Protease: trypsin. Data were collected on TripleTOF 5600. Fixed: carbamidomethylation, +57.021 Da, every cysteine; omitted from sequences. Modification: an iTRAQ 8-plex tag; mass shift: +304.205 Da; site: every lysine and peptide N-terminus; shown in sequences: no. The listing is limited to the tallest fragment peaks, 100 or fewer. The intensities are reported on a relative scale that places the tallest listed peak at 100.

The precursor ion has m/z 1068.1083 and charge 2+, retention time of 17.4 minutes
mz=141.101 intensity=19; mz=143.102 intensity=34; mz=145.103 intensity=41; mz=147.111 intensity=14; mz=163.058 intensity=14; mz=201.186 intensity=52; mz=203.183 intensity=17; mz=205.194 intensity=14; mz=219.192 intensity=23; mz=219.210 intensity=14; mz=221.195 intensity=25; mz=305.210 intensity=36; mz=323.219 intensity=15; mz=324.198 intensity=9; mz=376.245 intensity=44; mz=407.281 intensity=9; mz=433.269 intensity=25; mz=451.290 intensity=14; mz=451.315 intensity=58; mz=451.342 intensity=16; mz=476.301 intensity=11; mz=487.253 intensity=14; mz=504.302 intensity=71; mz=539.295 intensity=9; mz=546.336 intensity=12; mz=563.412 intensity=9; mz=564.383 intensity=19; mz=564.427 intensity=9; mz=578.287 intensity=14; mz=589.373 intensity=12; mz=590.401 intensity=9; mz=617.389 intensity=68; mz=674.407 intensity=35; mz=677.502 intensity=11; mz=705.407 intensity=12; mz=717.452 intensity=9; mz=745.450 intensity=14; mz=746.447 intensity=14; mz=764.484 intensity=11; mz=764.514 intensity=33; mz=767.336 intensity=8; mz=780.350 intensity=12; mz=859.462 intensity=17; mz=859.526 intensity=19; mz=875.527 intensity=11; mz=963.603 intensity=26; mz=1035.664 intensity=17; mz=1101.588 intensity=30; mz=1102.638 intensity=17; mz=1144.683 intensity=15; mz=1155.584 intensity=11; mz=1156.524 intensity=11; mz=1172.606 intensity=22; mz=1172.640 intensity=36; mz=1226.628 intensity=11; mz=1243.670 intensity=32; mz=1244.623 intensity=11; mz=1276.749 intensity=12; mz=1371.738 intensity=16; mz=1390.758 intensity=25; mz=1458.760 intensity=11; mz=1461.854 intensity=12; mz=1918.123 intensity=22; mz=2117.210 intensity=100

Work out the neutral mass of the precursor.
2134.202 Da, obtained as 2 × (m/z − 1.00728).

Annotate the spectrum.
b3 = 504.302, b4 = 617.389, y1 = 451.315, b1 = 376.245, b10 = 1172.640, intact tag = 305.210, b5 = 674.407, y4 = 764.514, b11 = 1243.670, b9 = 1101.588, y6 = 963.603, b2 = 433.269, b12 = 1371.738, y8-H2O = 1144.683, b6 = 745.450, y9 = 1276.749, y11 = 1461.854, b10-NH3 = 1155.584, b11-NH3 = 1226.628, b13 = 1458.760, a6 = 717.452

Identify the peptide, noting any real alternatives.
AGAIGANNQAAQSILK (99%)

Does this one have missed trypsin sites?
Missed sites: 0.

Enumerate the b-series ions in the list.
b1, b2, b3, b4, b5, b6, b9, b10, b11, b12 and b13.

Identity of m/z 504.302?
For m/z 504.302, the assignment is b3: the first 3 residues (AGA), charge 1+.

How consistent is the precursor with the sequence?
The expected m/z is 1068.1233, making the error -14.0 ppm.